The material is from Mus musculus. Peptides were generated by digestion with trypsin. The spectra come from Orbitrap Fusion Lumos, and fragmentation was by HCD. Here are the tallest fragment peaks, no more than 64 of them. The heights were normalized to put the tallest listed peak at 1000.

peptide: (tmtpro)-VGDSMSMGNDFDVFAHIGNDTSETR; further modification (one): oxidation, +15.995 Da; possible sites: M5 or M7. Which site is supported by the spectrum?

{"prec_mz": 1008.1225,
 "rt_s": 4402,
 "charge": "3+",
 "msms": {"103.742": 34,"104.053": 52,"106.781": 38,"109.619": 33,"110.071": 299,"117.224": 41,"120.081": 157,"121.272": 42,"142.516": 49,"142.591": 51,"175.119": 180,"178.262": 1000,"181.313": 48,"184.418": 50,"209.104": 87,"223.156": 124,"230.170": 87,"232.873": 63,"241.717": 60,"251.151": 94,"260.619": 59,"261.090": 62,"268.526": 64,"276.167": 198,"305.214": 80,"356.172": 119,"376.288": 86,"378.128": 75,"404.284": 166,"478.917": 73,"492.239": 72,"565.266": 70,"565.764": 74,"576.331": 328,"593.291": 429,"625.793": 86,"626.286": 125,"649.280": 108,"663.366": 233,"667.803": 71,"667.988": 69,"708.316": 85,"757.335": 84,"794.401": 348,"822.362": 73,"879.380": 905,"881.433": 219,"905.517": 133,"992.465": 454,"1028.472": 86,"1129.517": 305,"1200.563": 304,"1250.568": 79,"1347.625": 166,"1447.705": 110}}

The site is M7, and the peptide is written (tmtpro)-VGDSMSM(ox)GNDFDVFAHIGNDTSETR. Agreement with b5 at 794.401 and b6 at 881.433 is found for M7 but not for M5.

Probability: 0.99
Ions assigned:
y1	175.12
y2	276.17
y4	492.24
y5	593.29
y6	708.32
y7	822.36
y8	879.38
y9	992.47
y10	1129.52
y10^2	565.27
y11	1200.56
y12	1347.63
b1	404.28
b3	576.33
b4	663.37
b5	794.40
b6	881.43
b7	1028.47
b10-CH4SO	1250.57
a1	376.29
internal AH	209.10
internal HI-CO	223.16
internal HI	251.15
internal FAH	356.17
internal DFD	378.13
immonium M	104.05
immonium H	110.07
immonium F	120.08
cleaved tag	305.21
y10^2 iso1	565.76